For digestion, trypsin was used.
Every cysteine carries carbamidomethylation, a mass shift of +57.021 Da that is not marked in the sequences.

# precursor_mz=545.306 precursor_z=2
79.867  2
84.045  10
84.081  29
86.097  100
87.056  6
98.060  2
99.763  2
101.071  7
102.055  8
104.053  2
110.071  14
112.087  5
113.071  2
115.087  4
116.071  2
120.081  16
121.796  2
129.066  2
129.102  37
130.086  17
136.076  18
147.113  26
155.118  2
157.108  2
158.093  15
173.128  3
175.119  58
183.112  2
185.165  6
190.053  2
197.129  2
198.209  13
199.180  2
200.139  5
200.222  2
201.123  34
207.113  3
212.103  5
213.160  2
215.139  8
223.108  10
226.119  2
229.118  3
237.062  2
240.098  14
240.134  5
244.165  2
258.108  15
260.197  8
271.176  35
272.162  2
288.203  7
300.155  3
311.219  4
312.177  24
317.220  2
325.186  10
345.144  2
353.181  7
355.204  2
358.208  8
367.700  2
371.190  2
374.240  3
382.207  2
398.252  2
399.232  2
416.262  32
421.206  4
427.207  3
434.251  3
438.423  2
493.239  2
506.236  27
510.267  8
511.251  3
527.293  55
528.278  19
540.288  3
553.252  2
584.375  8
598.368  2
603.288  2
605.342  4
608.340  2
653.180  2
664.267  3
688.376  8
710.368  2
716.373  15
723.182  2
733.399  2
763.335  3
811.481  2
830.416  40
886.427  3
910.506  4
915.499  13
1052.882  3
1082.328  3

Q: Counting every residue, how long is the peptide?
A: Residue count: 9.

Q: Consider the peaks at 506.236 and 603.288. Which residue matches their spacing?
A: The difference is 97.052, which corresponds to proline (P), residue mass 97.053.

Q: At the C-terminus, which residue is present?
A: That is lysine (K).

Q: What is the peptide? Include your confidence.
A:
- FSRDPLNLK (0.95)

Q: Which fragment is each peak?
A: [(86.10, "immonium L/I"), (830.42, "b7"), (129.10, "y1-18"), (84.08, "immonium K-17"), (506.24, "b4"), (147.11, "y1"), (130.09, "y1-17"), (120.08, "immonium F"), (716.37, "b6"), (325.19, "int. PLN"), (260.20, "y2"), (688.38, "a6"), (584.38, "y5"), (87.06, "immonium N"), (112.09, "immonium R-17"), (207.11, "a2"), (374.24, "y3"), (603.29, "b5"), (244.17, "y4^2")]